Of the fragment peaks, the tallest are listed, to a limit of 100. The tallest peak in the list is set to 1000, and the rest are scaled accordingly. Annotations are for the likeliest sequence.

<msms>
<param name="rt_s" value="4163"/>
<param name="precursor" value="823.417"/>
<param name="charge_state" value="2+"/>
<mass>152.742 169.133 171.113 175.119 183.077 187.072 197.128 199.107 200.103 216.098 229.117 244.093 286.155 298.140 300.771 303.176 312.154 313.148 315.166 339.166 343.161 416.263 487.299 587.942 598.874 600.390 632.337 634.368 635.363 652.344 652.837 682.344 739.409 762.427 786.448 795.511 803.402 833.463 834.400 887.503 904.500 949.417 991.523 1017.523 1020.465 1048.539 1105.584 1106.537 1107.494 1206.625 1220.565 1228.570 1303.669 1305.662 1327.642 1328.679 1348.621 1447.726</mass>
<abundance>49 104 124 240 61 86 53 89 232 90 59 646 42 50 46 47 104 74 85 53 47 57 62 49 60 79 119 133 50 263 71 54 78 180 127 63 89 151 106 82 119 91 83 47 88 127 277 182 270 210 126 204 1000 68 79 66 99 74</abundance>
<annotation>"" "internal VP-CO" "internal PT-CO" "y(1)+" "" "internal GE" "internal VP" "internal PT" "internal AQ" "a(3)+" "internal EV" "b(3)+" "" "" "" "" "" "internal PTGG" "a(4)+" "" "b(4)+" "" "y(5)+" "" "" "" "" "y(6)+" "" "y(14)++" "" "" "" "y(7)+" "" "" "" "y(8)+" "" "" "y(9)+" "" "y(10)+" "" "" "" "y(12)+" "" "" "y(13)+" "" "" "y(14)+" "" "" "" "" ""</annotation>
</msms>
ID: GGEVPTGGSAAQFGAAIR
Assignment confidence: confident
Monoisotopic mass: 1644.8220 Da | Share of listed intensity explained: 59% | Backbone bonds with an ion: 11 of 17 | From protein: Extra-cytoplasmic Solute Receptor (bug, Q1LSG4) | Protein positions: 328-345 | Neutral mass: 1644.819 Da | Residues the ladder does not order: G1-E3, G14-I17

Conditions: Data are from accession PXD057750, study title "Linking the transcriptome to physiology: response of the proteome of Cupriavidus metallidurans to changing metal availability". organism=Cupriavidus metallidurans CH34. Recorded for this sample: medium: Tris-buffered mineral salt medium with sodium gluconate. Protein cleavage by trypsin. Spectra were recorded on Orbitrap Exploris 480 using HCD fragmentation.